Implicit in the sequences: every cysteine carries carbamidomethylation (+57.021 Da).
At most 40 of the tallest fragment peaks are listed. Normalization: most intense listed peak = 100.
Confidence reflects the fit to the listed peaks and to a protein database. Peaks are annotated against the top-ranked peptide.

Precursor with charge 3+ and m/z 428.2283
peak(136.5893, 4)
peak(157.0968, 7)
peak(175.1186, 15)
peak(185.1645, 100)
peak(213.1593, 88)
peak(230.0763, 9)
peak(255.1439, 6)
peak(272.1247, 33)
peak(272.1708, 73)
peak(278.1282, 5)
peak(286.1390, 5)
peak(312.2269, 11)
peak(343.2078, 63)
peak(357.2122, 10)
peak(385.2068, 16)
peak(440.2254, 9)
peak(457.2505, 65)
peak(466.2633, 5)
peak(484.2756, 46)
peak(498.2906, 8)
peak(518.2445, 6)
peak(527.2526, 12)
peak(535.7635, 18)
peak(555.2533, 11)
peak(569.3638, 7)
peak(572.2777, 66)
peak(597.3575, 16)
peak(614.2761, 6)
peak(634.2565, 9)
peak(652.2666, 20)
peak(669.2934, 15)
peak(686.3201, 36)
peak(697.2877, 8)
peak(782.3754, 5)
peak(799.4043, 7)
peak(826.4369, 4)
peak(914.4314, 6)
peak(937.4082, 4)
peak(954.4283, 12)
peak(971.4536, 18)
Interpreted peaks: 175.1186 y_1; 272.1708 y_2; 136.5893 y_2^2; 343.2078 y_3; 457.2505 y_4; 572.2777 y_5; 686.3201 y_6; 799.4043 y_7; 914.4314 y_8; 971.4536 y_9; 535.7635 y_10^2; 213.1593 b_2; 312.2269 b_3; 484.2756 b_5; 597.3575 b_6; 255.1439 y_2-NH3; 440.2254 y_4-NH3; 555.2533 y_5-NH3; 278.1282 y_5-NH3^2; 669.2934 y_6-NH3; 782.3754 y_7-NH3; 954.4283 y_9-NH3; 527.2526 y_10-NH3^2; 466.2633 b_5-H2O; 185.1645 a_2; 569.3638 a_6; 157.0968 internal-VG; 230.0763 internal-ND; 272.1247 internal-VGD; 286.1390 internal-GDL; 385.2068 internal-LVGD
ID: VLVGDLNDNAPR
Estimated probability: 0.99
PTMs: none | Calculated mass: 1281.6677 Da | Bonds covered: 10 of 11 | Order taken from the database: V1-L2

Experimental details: This sample is of Homo sapiens origin. The digestion used trypsin. The fragments were produced by HCD.